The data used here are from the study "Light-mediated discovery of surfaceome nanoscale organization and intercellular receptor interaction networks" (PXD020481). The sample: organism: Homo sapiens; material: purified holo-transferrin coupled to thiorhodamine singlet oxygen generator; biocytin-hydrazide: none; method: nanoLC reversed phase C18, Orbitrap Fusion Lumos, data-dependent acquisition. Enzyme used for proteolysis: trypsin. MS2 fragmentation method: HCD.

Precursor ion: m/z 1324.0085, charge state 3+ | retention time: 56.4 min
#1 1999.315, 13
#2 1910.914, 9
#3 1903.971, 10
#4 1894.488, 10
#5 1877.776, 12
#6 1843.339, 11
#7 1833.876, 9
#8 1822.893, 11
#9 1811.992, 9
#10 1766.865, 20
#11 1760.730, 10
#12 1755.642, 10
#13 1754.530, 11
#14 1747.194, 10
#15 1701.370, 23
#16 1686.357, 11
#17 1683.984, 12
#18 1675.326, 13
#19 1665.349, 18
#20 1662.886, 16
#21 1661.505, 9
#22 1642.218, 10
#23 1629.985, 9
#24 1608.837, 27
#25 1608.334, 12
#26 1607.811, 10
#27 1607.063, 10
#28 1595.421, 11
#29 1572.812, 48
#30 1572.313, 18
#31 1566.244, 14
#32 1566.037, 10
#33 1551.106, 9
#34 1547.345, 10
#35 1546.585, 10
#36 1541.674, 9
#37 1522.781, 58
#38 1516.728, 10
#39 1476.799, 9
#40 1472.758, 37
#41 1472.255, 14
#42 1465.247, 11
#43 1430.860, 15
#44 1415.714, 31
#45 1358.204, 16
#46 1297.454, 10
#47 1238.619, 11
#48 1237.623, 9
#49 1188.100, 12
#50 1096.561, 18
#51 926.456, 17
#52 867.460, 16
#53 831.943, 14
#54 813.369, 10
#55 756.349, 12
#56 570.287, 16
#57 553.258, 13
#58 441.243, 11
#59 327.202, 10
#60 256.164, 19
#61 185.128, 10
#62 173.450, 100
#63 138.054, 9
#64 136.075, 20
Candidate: not identified
Measured neutral mass: 3969.004 Da